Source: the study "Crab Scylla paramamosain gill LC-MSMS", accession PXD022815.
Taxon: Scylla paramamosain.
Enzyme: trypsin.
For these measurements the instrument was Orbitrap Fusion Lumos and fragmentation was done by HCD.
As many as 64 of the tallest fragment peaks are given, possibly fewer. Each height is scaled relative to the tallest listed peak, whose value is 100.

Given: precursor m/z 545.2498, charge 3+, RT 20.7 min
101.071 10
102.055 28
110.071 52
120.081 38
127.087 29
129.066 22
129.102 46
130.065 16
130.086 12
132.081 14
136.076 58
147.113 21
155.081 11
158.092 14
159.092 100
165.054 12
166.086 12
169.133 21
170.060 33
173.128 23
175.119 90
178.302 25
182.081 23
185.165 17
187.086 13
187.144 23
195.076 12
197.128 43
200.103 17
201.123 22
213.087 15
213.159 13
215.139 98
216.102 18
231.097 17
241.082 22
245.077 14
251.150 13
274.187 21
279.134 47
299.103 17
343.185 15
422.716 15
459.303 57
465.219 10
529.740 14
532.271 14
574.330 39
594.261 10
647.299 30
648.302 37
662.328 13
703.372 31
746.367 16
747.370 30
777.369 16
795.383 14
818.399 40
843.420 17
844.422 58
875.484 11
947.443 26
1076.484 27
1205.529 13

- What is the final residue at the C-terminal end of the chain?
  That is arginine (R).

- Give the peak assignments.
  - y1 +R, 175.12
- y2 +V, 274.19
- y4 +GK, 459.30
- y5 +D, 574.33
- y6 +E, 703.37
- y7 +D, 818.40
- y8 +E, 947.44
- y9 +E, 1076.48
- y10 +E, 1205.53
- y1-NH3, 158.09
- y6-H2O++, 343.19
- y8-H2O++, 465.22
- y9-H2O++, 529.74
- y10-H2O++, 594.26
- a1, 102.06
- a2, 215.14
- imm. W, 159.09

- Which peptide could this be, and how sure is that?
  EIWEEEDEDGKVR - 99%

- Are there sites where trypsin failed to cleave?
  Count: 1. Location: after K11.

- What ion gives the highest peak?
  m/z 159.092 corresponds to imm. W, i.e. the immonium ion of tryptophan.

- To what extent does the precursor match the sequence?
  The theoretical value, m/z 545.2495, yields a relative error of +0.5 ppm.